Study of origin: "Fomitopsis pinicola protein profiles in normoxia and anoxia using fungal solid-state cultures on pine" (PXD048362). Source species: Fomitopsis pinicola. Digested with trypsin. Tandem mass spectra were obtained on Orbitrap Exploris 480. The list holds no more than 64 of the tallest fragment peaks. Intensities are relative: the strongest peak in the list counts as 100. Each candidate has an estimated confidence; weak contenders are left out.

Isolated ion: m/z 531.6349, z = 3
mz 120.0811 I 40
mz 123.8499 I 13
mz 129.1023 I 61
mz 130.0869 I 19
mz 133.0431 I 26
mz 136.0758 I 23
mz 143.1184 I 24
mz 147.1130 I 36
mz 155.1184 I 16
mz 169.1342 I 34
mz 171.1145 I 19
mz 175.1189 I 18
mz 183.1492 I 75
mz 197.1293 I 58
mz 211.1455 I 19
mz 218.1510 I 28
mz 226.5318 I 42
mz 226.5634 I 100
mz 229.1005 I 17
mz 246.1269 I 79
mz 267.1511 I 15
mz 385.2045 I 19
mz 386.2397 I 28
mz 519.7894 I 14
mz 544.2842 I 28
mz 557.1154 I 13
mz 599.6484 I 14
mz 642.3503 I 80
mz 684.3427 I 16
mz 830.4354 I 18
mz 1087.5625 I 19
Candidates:
  VPIPVKESVEEPAAK - 99%
Error: +0.5 ppm | Matched intensity: 40% | Cleavages seen: 7 of 14 | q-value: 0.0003 | Observed mass: 1591.883 Da
Annotation: 129.1023 (y1-H2O) | 130.0869 (y1-NH3) | 147.1130 (y1) | 169.1342 (a2) | 197.1293 (b2) | 218.1510 (y2) | 386.2397 (y4) | 544.2842 (y10++) | 642.3503 (y12++) | 830.4354 (y8) | 1087.5625 (y10)